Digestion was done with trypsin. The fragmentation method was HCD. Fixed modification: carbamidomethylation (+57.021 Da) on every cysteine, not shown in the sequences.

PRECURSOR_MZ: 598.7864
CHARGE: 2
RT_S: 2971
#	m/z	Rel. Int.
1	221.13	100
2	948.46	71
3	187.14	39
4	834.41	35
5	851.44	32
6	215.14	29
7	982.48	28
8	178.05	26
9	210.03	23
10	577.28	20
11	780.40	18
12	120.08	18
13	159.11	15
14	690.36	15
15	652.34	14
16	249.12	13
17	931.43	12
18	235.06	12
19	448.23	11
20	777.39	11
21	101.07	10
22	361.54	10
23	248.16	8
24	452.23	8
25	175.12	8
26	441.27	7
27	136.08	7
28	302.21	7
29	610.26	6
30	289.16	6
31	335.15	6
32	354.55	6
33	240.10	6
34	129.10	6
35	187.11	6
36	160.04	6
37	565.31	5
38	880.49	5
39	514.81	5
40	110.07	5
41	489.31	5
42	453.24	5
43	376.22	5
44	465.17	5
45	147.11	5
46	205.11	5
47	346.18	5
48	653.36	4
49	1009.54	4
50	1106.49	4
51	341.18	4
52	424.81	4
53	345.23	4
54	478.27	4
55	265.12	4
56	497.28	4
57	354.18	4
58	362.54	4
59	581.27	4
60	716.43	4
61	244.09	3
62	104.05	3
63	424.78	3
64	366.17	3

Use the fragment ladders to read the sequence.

Precursor: m/z 598.7864; charge: 2+; neutral mass: 1195.558 Da.

y ions, from the C-terminus, starting at water plus a proton (19.018):
y1 175.12: +156.10 = R
y2 335.15: +160.03 = C(+57.02)
y3 448.23: +113.08 = L/I
y4 577.28: +129.05 = E
y5 690.36: +113.08 = L/I
y6 777.39: +87.03 = S
y7 834.41: +57.02 = G
y8 948.46: +114.05 = N
Spacing between the final y ion and MH+: 248.11 = a gap that may be F + T (this step gives no order)

From these steps alone: [248.11 Da]NGSLELCR. I and L are not distinguished.

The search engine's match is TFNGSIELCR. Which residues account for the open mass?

248.11 Da is TF, whose residues add up to 248.116.
Peptide mass: 1195.566 Da (calculated).

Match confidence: highly likely
Matched peaks: {"175.12": "y1", "335.15": "y2", "448.23": "y3", "577.28": "y4", "690.36": "y5", "777.39": "y6", "834.41": "y7", "948.46": "y8", "249.12": "b2", "931.43": "y8-NH3", "221.13": "a2", "120.08": "imm F"}